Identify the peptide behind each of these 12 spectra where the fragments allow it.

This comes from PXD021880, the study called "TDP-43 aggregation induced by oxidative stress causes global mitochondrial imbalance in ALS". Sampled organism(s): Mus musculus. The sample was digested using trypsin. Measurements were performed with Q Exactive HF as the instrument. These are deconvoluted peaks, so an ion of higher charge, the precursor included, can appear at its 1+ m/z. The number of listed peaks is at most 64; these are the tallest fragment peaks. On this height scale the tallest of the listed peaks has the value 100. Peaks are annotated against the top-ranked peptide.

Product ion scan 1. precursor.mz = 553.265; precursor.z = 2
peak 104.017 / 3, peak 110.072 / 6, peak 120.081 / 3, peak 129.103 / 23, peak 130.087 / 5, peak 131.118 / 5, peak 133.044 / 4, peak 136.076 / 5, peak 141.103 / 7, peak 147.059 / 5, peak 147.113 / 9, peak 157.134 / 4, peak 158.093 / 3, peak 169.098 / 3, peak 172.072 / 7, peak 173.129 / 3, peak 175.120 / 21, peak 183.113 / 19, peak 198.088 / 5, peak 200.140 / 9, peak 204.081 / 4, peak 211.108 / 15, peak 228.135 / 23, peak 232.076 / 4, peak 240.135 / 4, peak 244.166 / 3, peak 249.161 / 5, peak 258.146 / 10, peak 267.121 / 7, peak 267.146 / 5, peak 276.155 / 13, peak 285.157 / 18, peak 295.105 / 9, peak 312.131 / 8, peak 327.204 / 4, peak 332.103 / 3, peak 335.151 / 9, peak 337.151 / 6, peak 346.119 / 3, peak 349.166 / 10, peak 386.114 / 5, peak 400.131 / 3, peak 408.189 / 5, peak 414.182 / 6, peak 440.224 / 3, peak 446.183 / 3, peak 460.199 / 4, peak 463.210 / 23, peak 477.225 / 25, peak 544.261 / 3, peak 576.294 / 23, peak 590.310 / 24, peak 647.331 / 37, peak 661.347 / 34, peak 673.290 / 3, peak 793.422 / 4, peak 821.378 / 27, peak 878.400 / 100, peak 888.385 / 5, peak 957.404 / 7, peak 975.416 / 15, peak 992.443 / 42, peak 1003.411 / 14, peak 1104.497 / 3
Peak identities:
- 175.120: y1+
- 335.151: y2+
- 463.210: y3+
- 576.294: y4+
- 647.331: y5+
- 821.378: y6+
- 878.400: y7+
- 992.443: y8+
- 228.135: b2+
- 285.157: b3+
- 158.093: y1-NH3+
- 446.183: y3-NH3+
- 975.416: y8-NH3+
- 211.108: b2-NH3+
- 267.146: b3-H2O+
- 200.140: a2+
- 544.261: p-H2O++
- 172.072: int NG
- 204.081: int GC[Propionamide]-CO
- 232.076: int GC[Propionamide]
- 346.119: int NGC[Propionamide]
- 133.044: C(cam) immonium
Rank 1: INGC[Propionamide]AIQC[Carbamidomethyl]R [probable, 90%]

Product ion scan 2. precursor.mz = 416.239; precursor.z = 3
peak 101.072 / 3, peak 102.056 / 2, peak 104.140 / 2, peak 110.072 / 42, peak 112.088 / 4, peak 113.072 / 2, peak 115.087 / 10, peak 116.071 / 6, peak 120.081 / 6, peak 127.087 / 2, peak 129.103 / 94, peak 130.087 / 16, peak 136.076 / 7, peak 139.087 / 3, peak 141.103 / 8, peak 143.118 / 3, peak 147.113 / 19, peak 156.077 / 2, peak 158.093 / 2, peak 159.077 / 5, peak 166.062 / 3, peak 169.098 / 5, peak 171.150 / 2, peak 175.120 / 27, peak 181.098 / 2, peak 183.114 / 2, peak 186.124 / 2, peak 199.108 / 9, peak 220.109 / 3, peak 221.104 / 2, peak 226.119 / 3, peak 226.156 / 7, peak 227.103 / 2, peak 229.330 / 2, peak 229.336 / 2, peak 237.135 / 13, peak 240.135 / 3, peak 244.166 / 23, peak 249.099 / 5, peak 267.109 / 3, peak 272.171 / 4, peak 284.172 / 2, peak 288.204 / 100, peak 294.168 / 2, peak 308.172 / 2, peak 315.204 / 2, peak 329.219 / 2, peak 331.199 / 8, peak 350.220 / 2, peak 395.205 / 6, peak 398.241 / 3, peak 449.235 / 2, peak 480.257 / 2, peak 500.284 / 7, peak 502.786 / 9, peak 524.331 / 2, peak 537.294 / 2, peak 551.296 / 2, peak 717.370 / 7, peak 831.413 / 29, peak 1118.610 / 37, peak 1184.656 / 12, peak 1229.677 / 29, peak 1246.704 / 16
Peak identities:
- 175.120: y1+
- 288.204: y2+
- 500.284: y4+
- 502.786: y7++
- 1118.610: y8+
- 480.257: b7++
- 158.093: y1-NH3+
- 551.296: y8-NH3++
- 226.119: b2-NH3+
- 113.072: b2-H2O++
- 1246.704: p+
- 112.088: R-NH3 immonium
- 136.076: Y immonium
Rank 1: KNK[Carbamidomethyl]YRPDLR [likely, 65%]

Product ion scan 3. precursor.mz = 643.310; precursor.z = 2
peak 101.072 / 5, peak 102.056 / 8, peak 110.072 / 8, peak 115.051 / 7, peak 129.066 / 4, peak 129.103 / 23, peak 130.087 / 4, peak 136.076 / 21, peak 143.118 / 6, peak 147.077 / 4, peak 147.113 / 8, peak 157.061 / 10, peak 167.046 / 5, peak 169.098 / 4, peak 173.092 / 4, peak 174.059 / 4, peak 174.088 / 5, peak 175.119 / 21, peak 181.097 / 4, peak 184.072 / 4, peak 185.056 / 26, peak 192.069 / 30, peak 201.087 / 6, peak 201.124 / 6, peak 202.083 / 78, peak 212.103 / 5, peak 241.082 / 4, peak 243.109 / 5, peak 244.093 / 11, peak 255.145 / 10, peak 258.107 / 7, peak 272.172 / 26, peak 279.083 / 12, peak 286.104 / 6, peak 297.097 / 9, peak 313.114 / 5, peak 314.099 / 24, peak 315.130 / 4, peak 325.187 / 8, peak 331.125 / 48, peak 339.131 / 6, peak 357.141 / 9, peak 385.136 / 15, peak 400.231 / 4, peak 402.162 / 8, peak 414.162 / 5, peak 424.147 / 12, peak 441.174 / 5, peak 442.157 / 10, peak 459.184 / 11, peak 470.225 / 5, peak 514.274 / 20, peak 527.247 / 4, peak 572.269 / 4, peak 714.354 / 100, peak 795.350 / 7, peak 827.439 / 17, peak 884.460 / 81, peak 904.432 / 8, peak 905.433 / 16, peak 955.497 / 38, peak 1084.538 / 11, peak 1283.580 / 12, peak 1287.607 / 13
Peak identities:
- 175.119: y1+
- 272.172: y2+
- 400.231: y3+
- 514.274: y4+
- 714.354: y6+
- 827.439: y7+
- 884.460: y8+
- 955.497: y9+
- 1084.538: y10+
- 202.083: b2+
- 331.125: b3+
- 402.162: b4+
- 459.184: b5+
- 572.269: b6+
- 255.145: y2-NH3+
- 184.072: b2-H2O+
- 185.056: b2-NH3+
- 313.114: b3-H2O+
- 314.099: b3-NH3+
- 385.136: b4-NH3+
- 441.174: b5-H2O+
- 442.157: b5-NH3+
- 174.088: a2+
- 129.066: int AG
- 173.092: int EA-CO
- 201.087: int EA
- 243.109: int NQ
- 244.093: int NE
- 258.107: int EAG
- 315.130: int NEA
- 101.072: Q immonium
- 102.056: E immonium
Rank 1: SNEAGIAENQPR [confident, 99%]

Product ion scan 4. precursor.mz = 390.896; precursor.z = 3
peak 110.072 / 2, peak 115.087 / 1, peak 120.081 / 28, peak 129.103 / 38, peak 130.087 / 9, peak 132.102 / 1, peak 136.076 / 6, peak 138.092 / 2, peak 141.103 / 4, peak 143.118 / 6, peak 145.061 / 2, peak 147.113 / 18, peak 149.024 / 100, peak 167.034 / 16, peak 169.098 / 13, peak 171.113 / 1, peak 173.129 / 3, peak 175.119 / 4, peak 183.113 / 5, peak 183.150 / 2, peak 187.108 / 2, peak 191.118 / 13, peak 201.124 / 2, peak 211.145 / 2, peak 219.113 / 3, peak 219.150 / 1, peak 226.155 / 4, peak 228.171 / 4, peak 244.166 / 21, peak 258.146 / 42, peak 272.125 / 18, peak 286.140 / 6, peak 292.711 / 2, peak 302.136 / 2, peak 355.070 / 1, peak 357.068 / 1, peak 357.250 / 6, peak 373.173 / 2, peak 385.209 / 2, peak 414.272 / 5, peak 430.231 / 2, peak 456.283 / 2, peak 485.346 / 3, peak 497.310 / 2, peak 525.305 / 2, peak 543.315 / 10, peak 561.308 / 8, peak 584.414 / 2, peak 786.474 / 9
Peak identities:
- 147.113: y1+
- 244.166: y2+
- 357.250: y3+
- 485.346: y4+
- 584.414: y5+
- 292.711: y5++
- 786.474: y7+
- 272.125: b2+
- 385.209: b3+
- 129.103: y1-H2O+
- 130.087: y1-NH3+
- 226.155: y2-H2O+
- 302.136: int SDV
- 373.173: int D[Carbamidomethyl]IS
- 430.231: int SDVK
- 456.283: int DVKI
Rank 1: VD[Carbamidomethyl]ISDVKIPK [likely, 75%]

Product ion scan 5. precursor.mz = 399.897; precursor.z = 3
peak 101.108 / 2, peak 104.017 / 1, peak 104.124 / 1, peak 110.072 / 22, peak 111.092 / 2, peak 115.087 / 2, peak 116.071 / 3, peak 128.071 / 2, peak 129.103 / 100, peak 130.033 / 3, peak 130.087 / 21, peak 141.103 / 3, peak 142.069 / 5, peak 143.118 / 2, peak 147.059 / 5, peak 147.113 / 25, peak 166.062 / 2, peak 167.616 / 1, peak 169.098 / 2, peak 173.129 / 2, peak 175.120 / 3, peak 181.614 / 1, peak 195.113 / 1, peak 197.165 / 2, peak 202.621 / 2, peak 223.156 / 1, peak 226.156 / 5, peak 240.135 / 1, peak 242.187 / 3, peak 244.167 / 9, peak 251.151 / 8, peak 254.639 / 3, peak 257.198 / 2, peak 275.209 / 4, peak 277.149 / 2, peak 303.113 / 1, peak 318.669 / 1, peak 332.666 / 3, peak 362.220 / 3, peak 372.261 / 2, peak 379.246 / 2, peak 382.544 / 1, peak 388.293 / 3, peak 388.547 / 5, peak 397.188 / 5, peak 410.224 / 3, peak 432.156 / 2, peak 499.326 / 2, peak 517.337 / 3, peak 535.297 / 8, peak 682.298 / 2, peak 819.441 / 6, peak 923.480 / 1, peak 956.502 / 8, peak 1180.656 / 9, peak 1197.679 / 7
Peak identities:
- 147.113: y1+
- 275.209: y2+
- 388.293: y3+
- 517.337: y4+
- 819.441: y6+
- 410.224: y6++
- 956.502: y7+
- 535.297: y8++
- 242.187: b2+
- 379.246: b3+
- 277.149: b4++
- 923.480: b7+
- 129.103: y1-H2O+
- 130.087: y1-NH3+
- 257.198: y2-H2O+
- 499.326: y4-H2O+
- 362.220: b3-NH3+
- 181.614: b3-NH3++
- 332.666: b5-NH3++
- 397.188: b6-NH3++
- 101.108: a1+
- 1197.679: p+
- 432.156: int C[Propionamide]QE
- 110.072: H immonium
Rank 1: KLHC[Propionamide]QELKK [probable, 90%]

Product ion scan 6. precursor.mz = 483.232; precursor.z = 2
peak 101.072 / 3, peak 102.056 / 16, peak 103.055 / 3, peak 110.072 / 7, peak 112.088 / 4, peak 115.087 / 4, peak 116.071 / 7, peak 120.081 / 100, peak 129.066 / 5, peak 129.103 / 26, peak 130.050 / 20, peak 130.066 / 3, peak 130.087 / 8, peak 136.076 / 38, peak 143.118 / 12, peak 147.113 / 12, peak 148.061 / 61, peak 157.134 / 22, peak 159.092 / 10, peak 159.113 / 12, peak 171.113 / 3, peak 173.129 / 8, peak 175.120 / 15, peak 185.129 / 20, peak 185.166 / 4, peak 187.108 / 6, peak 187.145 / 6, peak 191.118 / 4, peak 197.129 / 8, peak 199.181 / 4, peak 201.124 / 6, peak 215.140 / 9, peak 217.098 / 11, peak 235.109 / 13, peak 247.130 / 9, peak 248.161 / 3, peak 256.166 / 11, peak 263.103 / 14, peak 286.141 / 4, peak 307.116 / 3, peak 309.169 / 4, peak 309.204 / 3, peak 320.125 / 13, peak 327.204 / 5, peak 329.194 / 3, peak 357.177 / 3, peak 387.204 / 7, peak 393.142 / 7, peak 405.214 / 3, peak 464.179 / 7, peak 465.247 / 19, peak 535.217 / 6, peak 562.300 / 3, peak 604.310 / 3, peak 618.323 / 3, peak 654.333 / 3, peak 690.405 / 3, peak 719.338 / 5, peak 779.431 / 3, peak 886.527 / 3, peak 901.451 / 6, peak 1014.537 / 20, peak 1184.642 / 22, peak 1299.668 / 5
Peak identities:
- 148.061: y1+
- 247.130: y2+
- 185.129: b2+
- 256.166: b3+
- 327.204: b4+
- 604.310: b7+
- 719.338: b8+
- 130.050: y1-H2O+
- 157.134: a2+
- 393.142: int GGYD
- 102.056: E immonium
- 136.076: Y immonium
Rank 1: ALAAGGYDVE [confident, 99%]

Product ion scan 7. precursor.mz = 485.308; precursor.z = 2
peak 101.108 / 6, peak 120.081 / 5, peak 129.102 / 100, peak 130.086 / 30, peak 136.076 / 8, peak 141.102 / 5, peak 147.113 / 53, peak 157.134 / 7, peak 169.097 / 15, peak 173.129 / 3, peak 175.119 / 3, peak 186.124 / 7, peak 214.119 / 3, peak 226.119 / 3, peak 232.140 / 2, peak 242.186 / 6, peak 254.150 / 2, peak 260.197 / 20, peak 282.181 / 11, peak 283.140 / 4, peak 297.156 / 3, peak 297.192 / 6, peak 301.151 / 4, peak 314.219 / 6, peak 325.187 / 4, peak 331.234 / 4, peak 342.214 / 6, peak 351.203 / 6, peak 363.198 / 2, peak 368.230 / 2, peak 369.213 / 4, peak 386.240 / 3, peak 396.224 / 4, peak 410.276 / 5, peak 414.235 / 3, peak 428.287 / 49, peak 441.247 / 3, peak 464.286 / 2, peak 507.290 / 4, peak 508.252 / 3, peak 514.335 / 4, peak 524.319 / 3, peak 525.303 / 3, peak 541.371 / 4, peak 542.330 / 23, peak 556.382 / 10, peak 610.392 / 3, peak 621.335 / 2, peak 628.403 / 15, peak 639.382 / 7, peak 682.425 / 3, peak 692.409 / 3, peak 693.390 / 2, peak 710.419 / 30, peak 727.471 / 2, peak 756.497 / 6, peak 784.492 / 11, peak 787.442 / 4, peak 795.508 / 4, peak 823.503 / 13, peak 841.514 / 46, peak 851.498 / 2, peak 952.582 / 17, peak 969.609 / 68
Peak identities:
- 147.113: y1+
- 260.197: y2+
- 331.234: y3+
- 428.287: b4+
- 542.330: b5+
- 639.382: b6+
- 710.419: b7+
- 823.503: b8+
- 129.102: y1-H2O+
- 130.086: y1-NH3+
- 242.186: y2-H2O+
- 410.276: b4-H2O+
- 524.319: b5-H2O+
- 525.303: b5-NH3+
- 692.409: b7-H2O+
- 693.390: b7-NH3+
- 173.129: a2+
- 514.335: a5+
- 682.425: a7+
- 795.508: a8+
- 969.609: p+
- 282.181: int PAI
- 283.140: int NPA
- 342.214: int KVN
- 396.224: int NPAI
- 101.108: K immonium
Rank 1: ISKVNPAIK [probable, 95%] or GGVSLPALKK [unlikely, 5%]
Different peptides fit this precursor.

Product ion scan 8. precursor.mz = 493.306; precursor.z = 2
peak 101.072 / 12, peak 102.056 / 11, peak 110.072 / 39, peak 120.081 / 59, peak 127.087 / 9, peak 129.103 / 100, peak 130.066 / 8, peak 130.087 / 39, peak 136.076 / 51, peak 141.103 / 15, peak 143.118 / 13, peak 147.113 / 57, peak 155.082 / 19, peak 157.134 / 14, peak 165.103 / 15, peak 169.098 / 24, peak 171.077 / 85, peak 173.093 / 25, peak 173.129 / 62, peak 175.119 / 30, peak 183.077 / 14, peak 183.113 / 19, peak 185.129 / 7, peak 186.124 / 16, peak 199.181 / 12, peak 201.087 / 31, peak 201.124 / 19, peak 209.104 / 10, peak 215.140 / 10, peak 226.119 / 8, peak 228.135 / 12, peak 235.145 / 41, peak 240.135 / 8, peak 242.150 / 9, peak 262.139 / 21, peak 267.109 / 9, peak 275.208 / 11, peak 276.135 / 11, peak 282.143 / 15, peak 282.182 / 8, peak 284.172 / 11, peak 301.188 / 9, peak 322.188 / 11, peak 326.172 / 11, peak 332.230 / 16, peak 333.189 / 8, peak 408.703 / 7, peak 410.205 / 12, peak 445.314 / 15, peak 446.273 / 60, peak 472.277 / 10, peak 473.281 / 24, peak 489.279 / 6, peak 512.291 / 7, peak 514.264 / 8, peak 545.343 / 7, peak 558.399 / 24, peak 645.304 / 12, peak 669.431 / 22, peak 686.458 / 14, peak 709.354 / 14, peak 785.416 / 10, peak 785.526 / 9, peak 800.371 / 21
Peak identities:
- 147.113: y1+
- 332.230: y2+
- 445.314: y3+
- 558.399: y4+
- 686.458: y5+
- 785.526: y6+
- 201.087: b2+
- 129.103: y1-H2O+
- 130.087: y1-NH3+
- 669.431: y5-NH3+
- 183.077: b2-H2O+
- 282.143: b3-H2O+
- 410.205: b4-H2O+
- 102.056: a1+
- 173.093: a2+
- 101.072: Q immonium
Rank 1: EAVQLLK[Carbamidomethyl]K [likely, 75%]

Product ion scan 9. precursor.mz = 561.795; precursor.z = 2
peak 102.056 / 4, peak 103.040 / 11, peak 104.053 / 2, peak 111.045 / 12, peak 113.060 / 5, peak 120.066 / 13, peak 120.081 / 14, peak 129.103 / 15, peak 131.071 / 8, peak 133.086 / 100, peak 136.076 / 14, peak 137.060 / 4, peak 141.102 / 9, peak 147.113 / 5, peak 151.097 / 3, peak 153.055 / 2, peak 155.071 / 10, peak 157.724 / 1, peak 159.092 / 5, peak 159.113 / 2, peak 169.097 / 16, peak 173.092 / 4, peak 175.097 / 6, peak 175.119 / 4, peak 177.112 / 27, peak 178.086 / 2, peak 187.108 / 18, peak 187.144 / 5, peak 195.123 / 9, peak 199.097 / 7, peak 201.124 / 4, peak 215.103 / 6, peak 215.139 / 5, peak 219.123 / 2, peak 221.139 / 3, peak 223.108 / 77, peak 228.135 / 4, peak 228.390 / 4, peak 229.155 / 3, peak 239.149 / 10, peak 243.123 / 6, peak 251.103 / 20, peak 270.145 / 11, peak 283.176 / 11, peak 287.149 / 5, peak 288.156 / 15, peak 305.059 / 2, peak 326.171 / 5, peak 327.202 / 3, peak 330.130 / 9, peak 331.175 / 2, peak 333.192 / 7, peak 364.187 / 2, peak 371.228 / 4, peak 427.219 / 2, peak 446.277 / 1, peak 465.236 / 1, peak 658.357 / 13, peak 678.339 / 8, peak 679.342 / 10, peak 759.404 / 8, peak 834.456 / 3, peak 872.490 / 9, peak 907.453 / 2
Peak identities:
- 147.113: y1+
- 333.192: y2+
- 446.277: y3+
- 658.357: y5+
- 759.404: y6+
- 872.490: y7+
- 251.103: b2+
- 364.187: b3+
- 465.236: b4+
- 129.103: y1-H2O+
- 223.108: a2+
- 326.171: int PDL
- 427.219: int LTPD
- 136.076: Y immonium
- 159.092: W immonium
Rank 1: SYLTPDLWK [probable, 85%]

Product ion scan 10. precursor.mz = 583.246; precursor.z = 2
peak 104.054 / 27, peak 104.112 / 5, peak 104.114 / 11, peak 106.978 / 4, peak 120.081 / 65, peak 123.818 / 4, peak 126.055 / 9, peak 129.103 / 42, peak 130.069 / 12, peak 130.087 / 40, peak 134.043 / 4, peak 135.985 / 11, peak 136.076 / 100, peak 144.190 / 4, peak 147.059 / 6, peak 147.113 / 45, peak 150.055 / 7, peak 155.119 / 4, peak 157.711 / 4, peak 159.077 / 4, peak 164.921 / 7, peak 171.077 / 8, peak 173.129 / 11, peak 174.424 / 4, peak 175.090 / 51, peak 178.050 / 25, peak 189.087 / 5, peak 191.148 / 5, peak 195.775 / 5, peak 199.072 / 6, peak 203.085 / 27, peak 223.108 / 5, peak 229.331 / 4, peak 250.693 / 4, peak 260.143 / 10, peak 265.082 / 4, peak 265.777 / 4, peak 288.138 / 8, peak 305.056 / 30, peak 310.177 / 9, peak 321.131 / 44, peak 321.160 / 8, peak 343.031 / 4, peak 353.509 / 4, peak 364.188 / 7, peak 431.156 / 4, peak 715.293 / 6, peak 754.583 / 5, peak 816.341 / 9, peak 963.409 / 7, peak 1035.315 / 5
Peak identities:
- 147.113: y1+
- 321.160: y2+
- 715.293: y5+
- 816.341: y6+
- 963.409: y7+
- 203.085: b2+
- 129.103: y1-H2O+
- 130.087: y1-NH3+
- 175.090: a2+
- 104.054: M immonium
- 120.081: F immonium
Rank 1: MAFTC[Carbamidomethyl]SFC[Propionamide]K [probable, 90%]

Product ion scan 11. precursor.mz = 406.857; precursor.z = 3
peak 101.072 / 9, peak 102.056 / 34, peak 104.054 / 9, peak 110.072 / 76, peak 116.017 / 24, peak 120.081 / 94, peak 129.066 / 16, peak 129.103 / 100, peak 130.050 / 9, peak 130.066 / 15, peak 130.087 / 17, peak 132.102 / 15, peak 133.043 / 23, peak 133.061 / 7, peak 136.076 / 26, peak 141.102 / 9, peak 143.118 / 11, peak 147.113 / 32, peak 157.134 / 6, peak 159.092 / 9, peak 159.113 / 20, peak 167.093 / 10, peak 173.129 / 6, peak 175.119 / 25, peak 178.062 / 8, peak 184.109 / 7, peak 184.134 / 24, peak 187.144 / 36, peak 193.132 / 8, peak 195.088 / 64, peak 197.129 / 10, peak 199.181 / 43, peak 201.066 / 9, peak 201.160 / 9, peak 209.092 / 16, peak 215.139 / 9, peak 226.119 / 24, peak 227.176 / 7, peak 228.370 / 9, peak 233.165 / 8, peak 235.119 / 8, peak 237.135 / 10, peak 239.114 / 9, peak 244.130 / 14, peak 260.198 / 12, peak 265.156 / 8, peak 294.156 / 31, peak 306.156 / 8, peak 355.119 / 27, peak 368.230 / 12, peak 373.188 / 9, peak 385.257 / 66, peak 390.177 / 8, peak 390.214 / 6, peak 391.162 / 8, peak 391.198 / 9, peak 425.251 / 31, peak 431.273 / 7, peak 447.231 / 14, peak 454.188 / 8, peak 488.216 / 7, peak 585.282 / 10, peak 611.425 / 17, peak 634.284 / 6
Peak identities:
- 132.102: y1+
- 368.230: y3+
- 425.251: y4+
- 585.282: y5+
- 244.130: b2+
- 391.198: b3+
- 634.284: b5+
- 226.119: b2-H2O+
- 373.188: b3-H2O+
- 294.156: int GHV
- 355.119: int C[Carbamidomethyl]GH
- 390.214: int KFN
- 391.162: int FNE
- 454.188: int C[Carbamidomethyl]GHV
- 102.056: E immonium
- 110.072: H immonium
- 120.081: F immonium
- 133.043: C(cam) immonium
Rank 1: DKFNEC[Carbamidomethyl]GHVL [probable, 90%]

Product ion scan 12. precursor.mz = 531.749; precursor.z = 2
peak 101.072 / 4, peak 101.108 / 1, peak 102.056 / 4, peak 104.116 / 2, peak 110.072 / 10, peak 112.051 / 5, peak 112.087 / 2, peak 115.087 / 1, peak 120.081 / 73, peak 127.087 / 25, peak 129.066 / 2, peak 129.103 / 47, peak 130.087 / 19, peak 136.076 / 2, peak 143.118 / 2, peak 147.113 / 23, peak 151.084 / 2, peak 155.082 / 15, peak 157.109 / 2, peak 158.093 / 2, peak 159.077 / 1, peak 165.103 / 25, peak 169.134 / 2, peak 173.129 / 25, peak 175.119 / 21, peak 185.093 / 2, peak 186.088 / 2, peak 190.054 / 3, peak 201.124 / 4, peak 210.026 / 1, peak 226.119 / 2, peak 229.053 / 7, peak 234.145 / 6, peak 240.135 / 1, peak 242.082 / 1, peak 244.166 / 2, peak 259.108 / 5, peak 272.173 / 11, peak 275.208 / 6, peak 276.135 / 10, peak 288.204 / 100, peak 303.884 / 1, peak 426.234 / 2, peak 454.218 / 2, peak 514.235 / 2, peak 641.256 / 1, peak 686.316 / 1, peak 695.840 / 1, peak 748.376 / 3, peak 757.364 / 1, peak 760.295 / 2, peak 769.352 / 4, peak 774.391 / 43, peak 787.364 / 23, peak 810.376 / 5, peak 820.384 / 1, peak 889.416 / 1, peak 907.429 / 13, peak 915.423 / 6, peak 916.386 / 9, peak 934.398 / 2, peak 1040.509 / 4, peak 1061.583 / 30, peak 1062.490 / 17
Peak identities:
- 147.113: y1+
- 275.208: y2+
- 426.234: y3+
- 686.316: y5+
- 787.364: y6+
- 915.423: y7+
- 276.135: b2+
- 916.386: b7+
- 129.103: y1-H2O+
- 130.087: y1-NH3+
- 769.352: y6-H2O+
- 259.108: b2-NH3+
- 1062.490: p+
- 101.072: Q immonium
- 101.108: K immonium
- 102.056: E immonium
- 120.081: F immonium
Rank 1: FQTMEEKK and a sodium ion in place of a proton (+21.982 Da), position not fixed by the fragments [probable, 90%]